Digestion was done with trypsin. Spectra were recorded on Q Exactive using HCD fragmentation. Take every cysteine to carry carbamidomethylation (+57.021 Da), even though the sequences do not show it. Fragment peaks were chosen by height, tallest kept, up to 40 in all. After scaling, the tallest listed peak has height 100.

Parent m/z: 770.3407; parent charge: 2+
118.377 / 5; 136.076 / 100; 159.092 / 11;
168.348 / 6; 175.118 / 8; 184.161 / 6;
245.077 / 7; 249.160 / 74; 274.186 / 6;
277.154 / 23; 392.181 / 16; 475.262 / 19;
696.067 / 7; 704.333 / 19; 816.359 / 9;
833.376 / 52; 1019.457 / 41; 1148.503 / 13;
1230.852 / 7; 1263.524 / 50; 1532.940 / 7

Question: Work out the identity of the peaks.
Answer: 175.12: y1, 274.19: y2, 475.26: y4, 704.33: y6, 833.38: y7, 1019.46: y8, 1148.50: y9, 1263.52: y10, 277.15: b2, 392.18: b3, 816.36: y7-NH3, 249.16: a2, 245.08: DE internal, 136.08: imm(Y), 159.09: imm(W)

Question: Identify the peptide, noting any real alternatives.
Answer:
#1 YLDEWENDSNVR: very strong, 99%

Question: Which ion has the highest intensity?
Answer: m/z 136.076 = imm(Y); the immonium ion of tyrosine.

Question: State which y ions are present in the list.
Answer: y1, y2, y4, y6, y7, y8, y9 and y10.